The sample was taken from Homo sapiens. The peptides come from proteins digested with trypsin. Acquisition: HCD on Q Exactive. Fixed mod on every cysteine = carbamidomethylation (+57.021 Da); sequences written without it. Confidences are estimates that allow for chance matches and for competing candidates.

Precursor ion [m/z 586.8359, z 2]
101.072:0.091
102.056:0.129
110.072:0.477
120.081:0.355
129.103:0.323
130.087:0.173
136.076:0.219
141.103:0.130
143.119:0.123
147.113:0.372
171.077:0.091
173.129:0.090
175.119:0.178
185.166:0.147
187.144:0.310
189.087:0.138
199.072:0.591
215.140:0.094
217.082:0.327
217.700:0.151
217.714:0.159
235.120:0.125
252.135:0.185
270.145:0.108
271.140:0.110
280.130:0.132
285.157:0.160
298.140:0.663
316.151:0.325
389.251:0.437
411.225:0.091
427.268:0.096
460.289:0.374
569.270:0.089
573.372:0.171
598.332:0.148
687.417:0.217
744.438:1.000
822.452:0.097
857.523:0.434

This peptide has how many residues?
10 residues in total.

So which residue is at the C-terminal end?
Lysine (K)

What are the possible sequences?
1. ESVLGNLAK[GG]K (0.99)

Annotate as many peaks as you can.
a(1) (102.056); y(1)-H2O (129.103); y(1)-NH3 (130.087); y(1) (147.113); a(2) (189.087); b(2)-H2O (199.072); b(2) (217.082); internal-LGN (285.157); b(3)-H2O (298.140); b(3) (316.151); y(2) (389.251); b(4)-H2O (411.225); internal-LAK[GG] (427.268); y(3) (460.289); y(4) (573.372); y(5) (687.417); y(6) (744.438); y(7) (857.523)

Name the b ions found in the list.
b2 and b3.

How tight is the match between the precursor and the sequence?
Using the theoretical m/z of 586.8353, one obtains an error of +1.0 ppm.

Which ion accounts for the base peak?
The peak at m/z 744.438 belongs to y(6), i.e. the last 6 residues (GNLAKK), charge 1+.

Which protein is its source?
Alanine aminotransferase 2 (GPT2, Q8TD30), residues 407 to 416.